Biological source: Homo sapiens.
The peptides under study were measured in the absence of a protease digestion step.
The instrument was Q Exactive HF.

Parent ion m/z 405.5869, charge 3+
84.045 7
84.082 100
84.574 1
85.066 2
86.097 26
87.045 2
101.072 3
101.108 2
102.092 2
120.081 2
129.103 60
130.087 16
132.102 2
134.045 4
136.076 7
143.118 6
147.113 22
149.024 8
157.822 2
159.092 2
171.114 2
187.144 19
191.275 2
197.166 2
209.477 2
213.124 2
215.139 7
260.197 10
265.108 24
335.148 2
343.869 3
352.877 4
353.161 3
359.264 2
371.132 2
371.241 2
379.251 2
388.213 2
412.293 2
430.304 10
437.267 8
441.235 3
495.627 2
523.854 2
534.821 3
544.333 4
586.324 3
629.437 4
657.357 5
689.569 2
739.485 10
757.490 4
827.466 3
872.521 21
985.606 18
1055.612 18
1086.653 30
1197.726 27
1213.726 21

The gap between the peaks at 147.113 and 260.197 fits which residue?
The separation is 113.084, consistent with leucine or isoleucine (L/I) at residue mass 113.084.

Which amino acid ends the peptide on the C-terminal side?
K = lysine.

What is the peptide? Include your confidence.
KTLDQAKAVLK
Conf.: 99%

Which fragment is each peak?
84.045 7 Q-NH3 immonium
84.082 100 K-NH3 immonium
84.574 1 n/a
85.066 2 n/a
86.097 26 L/I immonium
87.045 2 n/a
101.072 3 Q immonium
101.108 2 a1
102.092 2 n/a
120.081 2 n/a
129.103 60 y1-H2O
130.087 16 y1-NH3
132.102 2 n/a
134.045 4 n/a
136.076 7 n/a
143.118 6 n/a
147.113 22 y1
149.024 8 n/a
157.822 2 n/a
159.092 2 n/a
171.114 2 n/a
187.144 19 n/a
191.275 2 n/a
197.166 2 n/a
209.477 2 n/a
213.124 2 b2-NH3
215.139 7 n/a
260.197 10 y2
265.108 24 n/a
335.148 2 n/a
343.869 3 n/a
352.877 4 n/a
353.161 3 n/a
359.264 2 y3
371.132 2 n/a
371.241 2 n/a
379.251 2 y7^2+
388.213 2 n/a
412.293 2 y4-H2O
430.304 10 y4
437.267 8 n/a
441.235 3 b4-NH3
495.627 2 n/a
523.854 2 n/a
534.821 3 b10^2+
544.333 4 n/a
586.324 3 b5
629.437 4 y6
657.357 5 b6
689.569 2 n/a
739.485 10 n/a
757.490 4 y7
827.466 3 n/a
872.521 21 y8
985.606 18 y9
1055.612 18 n/a
1086.653 30 y10
1197.726 27 n/a
1213.726 21 n/a

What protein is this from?
RNA cytidine acetyltransferase (NAT10, Q9H0A0), residues 256 to 266.

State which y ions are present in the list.
y1, y2, y3, y4, y6, y7, y8, y9 and y10.